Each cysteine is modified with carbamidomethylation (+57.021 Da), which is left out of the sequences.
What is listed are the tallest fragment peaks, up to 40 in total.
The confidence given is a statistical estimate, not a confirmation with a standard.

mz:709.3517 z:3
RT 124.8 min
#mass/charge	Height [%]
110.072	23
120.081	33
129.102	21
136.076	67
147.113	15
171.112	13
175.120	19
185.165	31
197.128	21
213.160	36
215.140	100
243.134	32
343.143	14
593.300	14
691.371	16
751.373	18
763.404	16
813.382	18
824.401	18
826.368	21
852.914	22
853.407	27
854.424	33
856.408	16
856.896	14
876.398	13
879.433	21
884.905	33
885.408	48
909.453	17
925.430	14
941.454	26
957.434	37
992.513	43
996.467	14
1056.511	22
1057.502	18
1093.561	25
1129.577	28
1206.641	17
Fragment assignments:
147.113	y1
691.371	y6
854.424	y7
826.368	b7
925.430	b8
996.467	b9
129.102	y1-H2O
136.076	immonium Y
Call: KNEPENNVAYLYESLNTK
Reliability: 90%
Molecular formula: C93H144N24O33 | Monoisotopic mass: 2125.0328 Da | Precursor mass error: +0.2 ppm | Matched intensity: 19% | Backbone bonds with an ion: 6 of 17 | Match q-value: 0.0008 | Taxon: Gallus gallus | Neutral mass: 2125.033 Da | Stretches of unproven order: K1-N7, Y10-L11, E13-T17

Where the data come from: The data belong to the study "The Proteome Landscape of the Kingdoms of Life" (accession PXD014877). Recorded for this sample: organism: Gallus gallus; fraction: high-pH fraction 7. The sample was digested using trypsin. Instrument: Q Exactive, HCD.